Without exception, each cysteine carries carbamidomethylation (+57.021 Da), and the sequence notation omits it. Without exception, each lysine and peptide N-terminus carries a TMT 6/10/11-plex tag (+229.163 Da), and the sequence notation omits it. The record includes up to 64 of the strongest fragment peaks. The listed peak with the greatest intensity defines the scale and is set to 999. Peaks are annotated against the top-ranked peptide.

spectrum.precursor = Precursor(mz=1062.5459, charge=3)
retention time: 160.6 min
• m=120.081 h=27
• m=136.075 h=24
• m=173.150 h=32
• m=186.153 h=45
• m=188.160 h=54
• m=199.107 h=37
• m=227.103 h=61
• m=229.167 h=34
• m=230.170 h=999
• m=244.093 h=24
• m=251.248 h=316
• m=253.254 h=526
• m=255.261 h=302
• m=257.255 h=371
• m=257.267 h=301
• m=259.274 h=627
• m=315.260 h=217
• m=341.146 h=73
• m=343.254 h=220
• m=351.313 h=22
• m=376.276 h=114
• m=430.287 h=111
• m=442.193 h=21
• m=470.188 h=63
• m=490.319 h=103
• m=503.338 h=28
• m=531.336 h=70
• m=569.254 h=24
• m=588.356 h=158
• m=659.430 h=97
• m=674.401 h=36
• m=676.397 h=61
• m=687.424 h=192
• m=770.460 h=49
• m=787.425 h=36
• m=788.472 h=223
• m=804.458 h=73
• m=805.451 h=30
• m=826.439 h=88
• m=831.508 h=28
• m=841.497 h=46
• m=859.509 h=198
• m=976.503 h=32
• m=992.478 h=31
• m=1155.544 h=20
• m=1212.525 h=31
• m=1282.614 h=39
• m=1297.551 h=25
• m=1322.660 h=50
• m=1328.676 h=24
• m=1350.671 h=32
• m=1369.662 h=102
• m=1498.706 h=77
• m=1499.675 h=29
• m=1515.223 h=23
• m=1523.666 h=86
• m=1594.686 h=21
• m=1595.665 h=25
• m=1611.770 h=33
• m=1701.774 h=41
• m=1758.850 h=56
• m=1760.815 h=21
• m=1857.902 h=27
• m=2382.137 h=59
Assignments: 120.081 imm. F | 230.170 tag ion | 315.260 a1+ | 341.146 int PEN | 343.254 b1+ | 376.276 y1+ | 430.287 b2+ | 470.188 int PENE | 490.319 y2+ | 503.338 a3+ | 531.336 b3+ | 569.254 int PENEV | 588.356 b4+ | 659.430 a5+ | 676.397 y3+ | 687.424 b5+ | 770.460 b6-H2O+ | 787.425 y4-NH3+ | 788.472 b6+ | 804.458 y4+ | 831.508 a7+ | 841.497 b7-H2O+ | 859.509 b7+ | 1155.544 y18-NH3++ | 1328.676 b11+ | 1369.662 y10+ | 1498.706 y11+ | 1758.850 y13+
Peptide candidates:
* ISTGVTAPENEVFIESGNLGDQWNK + a sodium ion in place of a proton (+21.982 Da) (site open): high
Protein: Uncharacterized protein (MGAL_10B013252, A0A8B6GPB5)
Taxon: Mytilus galloprovincialis
Neutral mass: 3184.616 Da

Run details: organism=Mytilus galloprovincialis. Protein extraction, acetone precipitation, TCEP reduction, iodoacetamide alkylation, trypsin digestion, TMT10plex labelling, multiplexing and pre-fractionation into 8 fractions; LC-ESI-MS/MS on an LTQ Orbitrap Elite. Enzyme used for proteolysis: trypsin. Spectra from LTQ Orbitrap Elite.